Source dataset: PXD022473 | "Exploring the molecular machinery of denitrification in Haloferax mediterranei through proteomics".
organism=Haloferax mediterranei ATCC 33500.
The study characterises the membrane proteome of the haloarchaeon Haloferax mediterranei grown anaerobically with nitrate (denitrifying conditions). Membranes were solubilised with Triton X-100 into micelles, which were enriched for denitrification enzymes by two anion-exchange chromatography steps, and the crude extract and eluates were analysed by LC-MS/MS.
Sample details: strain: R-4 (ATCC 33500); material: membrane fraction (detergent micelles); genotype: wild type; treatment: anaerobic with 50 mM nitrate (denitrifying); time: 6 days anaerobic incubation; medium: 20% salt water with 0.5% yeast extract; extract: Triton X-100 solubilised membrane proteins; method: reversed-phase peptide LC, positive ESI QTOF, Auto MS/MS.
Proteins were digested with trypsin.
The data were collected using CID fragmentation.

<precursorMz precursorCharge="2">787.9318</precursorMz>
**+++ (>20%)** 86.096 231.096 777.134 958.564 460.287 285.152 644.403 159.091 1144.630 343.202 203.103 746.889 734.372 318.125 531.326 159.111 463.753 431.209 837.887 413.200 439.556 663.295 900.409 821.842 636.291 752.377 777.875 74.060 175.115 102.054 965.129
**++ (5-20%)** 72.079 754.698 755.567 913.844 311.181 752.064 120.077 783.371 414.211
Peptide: TESLWSQVLATAIR (99%)
Mods: none | Monoisotopic mass: 1573.8464 Da | Precursor error: +1.7 ppm | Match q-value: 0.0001 | Stretches of unproven order: T1-E2, S6-V8, T11-I13
Identified fragments:
imm. L/I	86.10
b2	231.10
y9	958.56
y4	460.29
y6	644.40
imm. W	159.09
y10	1144.63
a2	203.10
b3	318.13
y5	531.33
b4	431.21
b4-H2O	413.20
a1	74.06
y1	175.12
imm. E	102.05
imm. V	72.08